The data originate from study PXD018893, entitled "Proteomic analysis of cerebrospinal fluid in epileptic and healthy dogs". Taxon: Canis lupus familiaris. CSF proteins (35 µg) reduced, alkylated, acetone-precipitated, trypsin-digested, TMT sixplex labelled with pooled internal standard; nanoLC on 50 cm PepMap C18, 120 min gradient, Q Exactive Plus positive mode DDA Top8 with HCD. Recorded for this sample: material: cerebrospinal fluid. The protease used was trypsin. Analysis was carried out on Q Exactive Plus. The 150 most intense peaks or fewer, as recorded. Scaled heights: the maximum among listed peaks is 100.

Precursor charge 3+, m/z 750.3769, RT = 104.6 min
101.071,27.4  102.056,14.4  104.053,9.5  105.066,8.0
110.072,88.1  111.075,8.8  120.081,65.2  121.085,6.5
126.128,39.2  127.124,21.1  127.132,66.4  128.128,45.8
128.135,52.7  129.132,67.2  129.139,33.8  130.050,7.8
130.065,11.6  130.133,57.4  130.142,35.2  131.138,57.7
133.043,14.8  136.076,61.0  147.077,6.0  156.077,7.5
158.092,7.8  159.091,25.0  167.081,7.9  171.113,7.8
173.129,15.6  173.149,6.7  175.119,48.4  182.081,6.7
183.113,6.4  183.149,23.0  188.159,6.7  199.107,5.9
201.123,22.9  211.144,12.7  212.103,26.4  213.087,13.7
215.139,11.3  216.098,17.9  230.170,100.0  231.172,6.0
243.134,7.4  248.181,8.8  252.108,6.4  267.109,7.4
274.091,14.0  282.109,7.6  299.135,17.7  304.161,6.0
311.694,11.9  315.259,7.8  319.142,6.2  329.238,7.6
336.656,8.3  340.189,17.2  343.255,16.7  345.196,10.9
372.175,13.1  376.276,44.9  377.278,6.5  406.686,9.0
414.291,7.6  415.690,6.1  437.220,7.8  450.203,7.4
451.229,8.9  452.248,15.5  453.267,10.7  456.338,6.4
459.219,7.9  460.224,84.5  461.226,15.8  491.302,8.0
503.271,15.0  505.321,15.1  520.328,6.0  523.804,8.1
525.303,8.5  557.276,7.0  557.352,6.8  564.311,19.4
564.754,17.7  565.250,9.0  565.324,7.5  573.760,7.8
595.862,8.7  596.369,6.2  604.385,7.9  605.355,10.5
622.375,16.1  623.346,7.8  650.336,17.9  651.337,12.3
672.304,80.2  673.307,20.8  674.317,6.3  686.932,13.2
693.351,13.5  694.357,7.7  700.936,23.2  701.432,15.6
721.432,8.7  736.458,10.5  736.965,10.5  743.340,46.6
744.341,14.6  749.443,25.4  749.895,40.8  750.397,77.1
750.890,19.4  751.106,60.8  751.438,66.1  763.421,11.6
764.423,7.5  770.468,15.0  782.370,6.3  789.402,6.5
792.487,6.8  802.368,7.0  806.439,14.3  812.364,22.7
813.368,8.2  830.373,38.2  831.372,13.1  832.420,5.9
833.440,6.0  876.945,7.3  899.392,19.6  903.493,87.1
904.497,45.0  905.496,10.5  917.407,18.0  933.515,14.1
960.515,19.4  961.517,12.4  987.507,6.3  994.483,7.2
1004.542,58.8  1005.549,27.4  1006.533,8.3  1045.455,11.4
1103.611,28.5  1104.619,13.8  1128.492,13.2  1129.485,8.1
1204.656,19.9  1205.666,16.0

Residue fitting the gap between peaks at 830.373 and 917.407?
The gap comes to 87.034. The residue that fits is serine (S), residue mass 87.032.

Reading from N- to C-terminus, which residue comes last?
R, arginine.

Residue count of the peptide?
18 residues.

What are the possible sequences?
[TMT6plex]-DDPDASSQTVTPLELFER [0.99]

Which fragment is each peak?
- immonium Q, 101.071
- immonium E, 102.056
- immonium F, 120.081
- immonium F M+1, 121.085
- reporter, 126.128
- reporter, 127.124
- reporter, 127.132
- reporter, 128.128
- reporter, 128.135
- reporter, 129.132
- reporter, 129.139
- reporter, 130.133
- reporter, 130.142
- reporter, 131.138
- y1-NH3, 158.092
- int(TP-CO), 171.113
- int(TV-CO), 173.129
- y1, 175.119
- int(TV-H2O), 183.113
- int(PL-CO), 183.149
- int(TP), 199.107
- int(TV), 201.123
- int(PL), 211.144
- int(DP), 213.087
- int(LE-CO), 215.139
- int(SQ), 216.098
- tag ion, 230.170
- tag ion M+1, 231.172
- int(LE), 243.134
- y2, 304.161
- int(PLE), 340.189
- b1, 345.196
- y3, 451.229
- y7++, 452.248
- int(PLEL), 453.267
- b2, 460.224
- b2 M+1, 461.226
- b3, 557.276
- y4, 564.311
- b4, 672.304
- b4 M+1, 673.307
- y5, 693.351
- y5 M+1, 694.357
- b5, 743.340
- b5 M+1, 744.341
- y6, 806.439
- b6-H2O, 812.364
- b6-H2O M+1, 813.368
- b6, 830.373
- b6 M+1, 831.372
- b7-H2O, 899.392
- y7, 903.493
- y7 M+1, 904.497
- y7 M+2, 905.496
- b7, 917.407
- y8-NH3, 987.507
- y8, 1004.542
- y8 M+1, 1005.549
- b8, 1045.455
- y9, 1103.611
- y9 M+1, 1104.619
- b9-H2O, 1128.492
- y10, 1204.656
- y10 M+1, 1205.666